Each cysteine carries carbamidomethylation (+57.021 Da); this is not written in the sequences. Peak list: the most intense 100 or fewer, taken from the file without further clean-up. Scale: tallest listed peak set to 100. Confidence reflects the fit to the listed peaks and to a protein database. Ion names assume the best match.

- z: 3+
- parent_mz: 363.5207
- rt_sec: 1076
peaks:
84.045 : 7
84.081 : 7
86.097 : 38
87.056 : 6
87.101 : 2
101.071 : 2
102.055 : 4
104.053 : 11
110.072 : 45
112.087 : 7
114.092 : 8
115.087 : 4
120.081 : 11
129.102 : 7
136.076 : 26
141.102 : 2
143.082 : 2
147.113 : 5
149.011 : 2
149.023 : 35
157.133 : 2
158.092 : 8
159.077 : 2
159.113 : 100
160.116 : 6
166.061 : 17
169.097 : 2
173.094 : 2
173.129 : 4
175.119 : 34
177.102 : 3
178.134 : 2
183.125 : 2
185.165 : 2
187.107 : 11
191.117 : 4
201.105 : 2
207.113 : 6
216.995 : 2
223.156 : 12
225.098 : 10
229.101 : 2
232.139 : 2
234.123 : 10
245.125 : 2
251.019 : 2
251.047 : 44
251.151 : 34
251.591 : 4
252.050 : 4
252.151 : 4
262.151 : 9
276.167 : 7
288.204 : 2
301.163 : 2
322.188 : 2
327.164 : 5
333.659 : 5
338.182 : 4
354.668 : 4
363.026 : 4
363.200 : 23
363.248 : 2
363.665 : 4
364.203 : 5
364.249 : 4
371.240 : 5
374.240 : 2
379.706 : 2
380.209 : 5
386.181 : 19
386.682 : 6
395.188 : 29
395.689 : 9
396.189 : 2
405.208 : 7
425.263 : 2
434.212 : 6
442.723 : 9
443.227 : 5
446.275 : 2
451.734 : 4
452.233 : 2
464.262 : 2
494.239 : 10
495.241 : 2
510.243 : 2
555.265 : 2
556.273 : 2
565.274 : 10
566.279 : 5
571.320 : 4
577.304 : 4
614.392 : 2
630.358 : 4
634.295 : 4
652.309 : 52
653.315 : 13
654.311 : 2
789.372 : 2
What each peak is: 175.119 [y1]; 262.151 [y2]; 494.239 [y4]; 565.274 [y5]; 652.309 [y6]; 789.372 [y7]; 395.188 [y7++]; 451.734 [y8++]; 187.107 [b2]; 158.092 [y1-NH3]; 245.125 [y2-NH3]; 634.295 [y6-H2O]; 386.181 [y7-H2O++]; 442.723 [y8-H2O++]; 169.097 [b2-H2O]; 577.304 [b6-H2O]; 405.208 [b8-H2O++]; 159.113 [a2]; 159.077 [internal SA]; 223.156 [internal LH-CO]; 225.098 [internal HS]; 251.151 [internal LH]; 338.182 [internal LHS]; 86.097 [imm L/I]; 104.053 [imm M]; 110.072 [imm H]; 112.087 [imm R-NH3]; 87.101 [imm L/I isotope]; 160.116 [a2 isotope]; 386.682 [y7-H2O++ isotope]; 395.689 [y7++ isotope]; 396.189 [y7++ 2nd isotope]; 443.227 [y8-H2O++ isotope]; 452.233 [y8++ isotope]; 495.241 [y4 isotope]; 566.279 [y5 isotope]; 653.315 [y6 isotope]
First choice: SVLHSAMTSR
Chance of being right: 99%
Chemical formula: C44H77N15O15S | Precursor mass error: -3.8 ppm | Share of listed intensity explained: 59% | Cleavages seen: 7 of 9 | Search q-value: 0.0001 | Source protein: EF-hand domain-containing protein (FRAAL2455, Q0RMZ2) | Protein positions: 542-551 | Observed mass: 1087.540 Da | Order not shown by the fragments: S1-V2, M7-T8

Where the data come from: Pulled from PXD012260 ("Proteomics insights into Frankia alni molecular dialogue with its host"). The sample was prepared from Frankia alni ACN14a. Sample details: strain: ACN14a. Enzyme used for proteolysis: trypsin. Mass spectrometer used: Q Exactive.